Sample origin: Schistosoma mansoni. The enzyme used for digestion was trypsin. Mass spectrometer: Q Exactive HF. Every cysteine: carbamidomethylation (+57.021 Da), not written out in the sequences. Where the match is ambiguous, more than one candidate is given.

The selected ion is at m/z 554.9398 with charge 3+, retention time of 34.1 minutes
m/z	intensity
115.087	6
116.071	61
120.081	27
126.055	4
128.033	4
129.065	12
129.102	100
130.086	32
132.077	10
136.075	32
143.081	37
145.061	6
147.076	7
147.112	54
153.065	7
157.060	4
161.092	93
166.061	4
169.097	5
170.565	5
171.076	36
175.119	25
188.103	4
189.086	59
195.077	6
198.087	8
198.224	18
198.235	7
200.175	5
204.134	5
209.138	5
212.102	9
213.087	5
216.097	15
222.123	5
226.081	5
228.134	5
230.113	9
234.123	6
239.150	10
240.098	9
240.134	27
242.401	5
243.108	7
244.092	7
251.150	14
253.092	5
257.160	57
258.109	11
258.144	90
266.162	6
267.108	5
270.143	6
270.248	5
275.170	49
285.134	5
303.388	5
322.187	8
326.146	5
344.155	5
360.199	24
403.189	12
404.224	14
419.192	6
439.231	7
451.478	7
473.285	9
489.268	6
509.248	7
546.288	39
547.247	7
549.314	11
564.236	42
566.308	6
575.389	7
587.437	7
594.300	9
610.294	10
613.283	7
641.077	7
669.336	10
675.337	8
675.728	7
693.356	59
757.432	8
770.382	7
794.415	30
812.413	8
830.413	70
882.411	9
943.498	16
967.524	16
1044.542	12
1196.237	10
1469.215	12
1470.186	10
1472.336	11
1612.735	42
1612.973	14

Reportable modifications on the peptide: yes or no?
No modification to report.

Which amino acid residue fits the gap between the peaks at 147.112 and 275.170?
The two peaks differ by 128.058; this matches glutamine (Q), residue mass 128.059.

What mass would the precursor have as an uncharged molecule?
Multiplying (m/z − 1.00728) by 3 gives a neutral mass of 1661.798 Da.

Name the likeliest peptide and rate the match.
1. TSSTNQTLHFGVDQK (secure)

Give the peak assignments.
147.11 (y1), 275.17 (y2), 489.27 (y4), 546.29 (y5), 693.36 (y6), 830.41 (y7), 943.50 (y8), 1044.54 (y9), 189.09 (b2), 129.10 (y1-18), 130.09 (y1-17), 257.16 (y2-18), 258.14 (y2-17), 675.34 (y6-18), 171.08 (b2-18), 258.11 (b3-18), 161.09 (a2), 326.15 (TNQ-18 internal), 344.16 (TNQ internal), 419.19 (FGVD internal), 120.08 (F immonium)